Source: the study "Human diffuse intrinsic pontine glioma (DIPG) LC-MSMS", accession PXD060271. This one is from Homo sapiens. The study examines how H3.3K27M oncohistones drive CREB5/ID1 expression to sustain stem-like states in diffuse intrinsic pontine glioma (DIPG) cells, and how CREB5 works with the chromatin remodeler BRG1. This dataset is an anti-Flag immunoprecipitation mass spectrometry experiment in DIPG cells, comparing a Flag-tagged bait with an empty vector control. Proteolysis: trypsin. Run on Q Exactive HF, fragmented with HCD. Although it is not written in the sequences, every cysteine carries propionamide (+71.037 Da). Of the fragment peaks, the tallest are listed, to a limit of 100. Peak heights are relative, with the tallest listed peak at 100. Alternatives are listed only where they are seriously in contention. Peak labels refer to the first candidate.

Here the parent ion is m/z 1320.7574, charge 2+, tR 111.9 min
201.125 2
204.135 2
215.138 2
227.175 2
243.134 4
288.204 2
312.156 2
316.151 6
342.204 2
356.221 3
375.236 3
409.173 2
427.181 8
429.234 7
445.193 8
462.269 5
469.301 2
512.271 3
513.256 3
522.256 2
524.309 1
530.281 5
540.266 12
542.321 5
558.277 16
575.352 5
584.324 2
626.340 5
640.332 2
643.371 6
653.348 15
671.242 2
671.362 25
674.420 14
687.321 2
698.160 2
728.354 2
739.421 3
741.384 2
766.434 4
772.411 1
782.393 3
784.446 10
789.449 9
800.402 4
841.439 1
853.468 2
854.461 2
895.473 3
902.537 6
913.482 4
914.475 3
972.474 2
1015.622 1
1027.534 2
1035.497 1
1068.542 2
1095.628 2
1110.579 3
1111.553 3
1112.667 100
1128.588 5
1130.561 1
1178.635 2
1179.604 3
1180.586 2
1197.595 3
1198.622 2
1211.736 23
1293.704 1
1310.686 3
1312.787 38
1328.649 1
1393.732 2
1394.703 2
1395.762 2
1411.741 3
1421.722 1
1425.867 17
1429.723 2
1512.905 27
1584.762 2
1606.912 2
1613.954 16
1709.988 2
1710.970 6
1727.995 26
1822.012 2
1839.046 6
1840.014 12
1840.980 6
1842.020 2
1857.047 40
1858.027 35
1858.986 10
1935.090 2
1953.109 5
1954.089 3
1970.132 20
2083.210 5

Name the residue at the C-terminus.
That is arginine (R).

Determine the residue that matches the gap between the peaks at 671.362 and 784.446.
Observed difference: 113.084. Matching residue: leucine or isoleucine (L/I). Residue mass: 113.084.

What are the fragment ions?
288.204: y2
375.236: y3
462.269: y4
575.352: y5
674.420: y6
789.449: y7
902.537: y8
1015.622: y9
1112.667: y10
1211.736: y11
1312.787: y12
1425.867: y13
1512.905: y14
1613.954: y15
1727.995: y16
1857.047: y17
1970.132: y18
2083.210: y19
243.134: b2
445.193: b4
558.277: b5
671.362: b6
784.446: b7
913.482: b8
1027.534: b9
1128.588: b10
772.411: y7-NH3
1095.628: y10-NH3
1709.988: y16-H2O
1710.970: y16-NH3
1839.046: y17-H2O
1840.014: y17-NH3
1953.109: y18-NH3
312.156: b3-H2O
427.181: b4-H2O
540.266: b5-H2O
653.348: b6-H2O
766.434: b7-H2O
895.473: b8-H2O
1110.579: b10-H2O
1111.553: b10-NH3
1197.595: b11-H2O
1310.686: b12-H2O
1411.741: b13-H2O
215.138: a2
530.281: a5
643.371: a6
201.125: internal-LS
227.175: internal-LL
316.151: internal-LSD
342.204: internal-DLL
356.221: internal-LIE
429.234: internal-LSDL
469.301: internal-LLIE

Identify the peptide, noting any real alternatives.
{"ELSDLLIENTSLTVPILDVLSSLR": "90%"}

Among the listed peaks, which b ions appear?
b2, b4, b5, b6, b7, b8, b9 and b10.

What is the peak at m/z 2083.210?
At m/z 2083.210: y19, corresponding to the last 19 residues (LIENTSLTVPILDVLSSLR), charge 1+.

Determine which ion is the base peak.
What appears at m/z 1112.667 is y10, namely the last 10 residues (PILDVLSSLR), charge 1+.

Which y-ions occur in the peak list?
y2, y3, y4, y5, y6, y7, y8, y9, y10, y11, y12, y13, y14, y15, y16, y17, y18 and y19.